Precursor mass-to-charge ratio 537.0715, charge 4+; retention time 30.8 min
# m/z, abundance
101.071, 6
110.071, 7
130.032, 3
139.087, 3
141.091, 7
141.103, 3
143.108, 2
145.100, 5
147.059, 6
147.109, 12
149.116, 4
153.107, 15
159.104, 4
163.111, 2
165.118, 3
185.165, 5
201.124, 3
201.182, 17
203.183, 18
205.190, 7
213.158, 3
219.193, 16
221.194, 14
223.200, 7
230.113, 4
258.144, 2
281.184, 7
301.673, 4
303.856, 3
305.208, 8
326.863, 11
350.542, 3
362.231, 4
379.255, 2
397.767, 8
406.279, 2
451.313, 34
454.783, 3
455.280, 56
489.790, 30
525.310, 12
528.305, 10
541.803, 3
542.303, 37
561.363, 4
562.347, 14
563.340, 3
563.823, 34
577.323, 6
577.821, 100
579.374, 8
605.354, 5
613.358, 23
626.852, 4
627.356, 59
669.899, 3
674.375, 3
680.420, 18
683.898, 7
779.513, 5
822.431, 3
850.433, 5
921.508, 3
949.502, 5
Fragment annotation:
b5++	577.821
b6++	627.356
b3++	455.280
b4++	542.303
y1+	451.313
y3+	680.420
y2-NH3+	562.347
b2++	397.767
intact tag	305.208
y2+	579.374
b7++	683.898
imm Q	101.071
VI-CO internal	185.165
y2-H2O+	561.363
b1+	362.231
TQ internal	230.113
VT internal	201.124
VI internal	213.158
Assignment: [+304.2054]-GK[+304.2054]DC[+71.0371]AVIVTQK[+304.2054] [probable, 90%]
Calculated monoisotopic mass: 2144.2755 Da | Cleavages seen: 10 of 10 | Observed mass: 2144.257 Da

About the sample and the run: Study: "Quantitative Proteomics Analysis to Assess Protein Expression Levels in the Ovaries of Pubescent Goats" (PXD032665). Species: Capra hircus. Conditions of this sample: strain: Anhui white goat; material: ovary; itraq mix: prepubertal and pubertal ovaries. The digestion used trypsin. Mass spectrometer used: Q Exactive HF.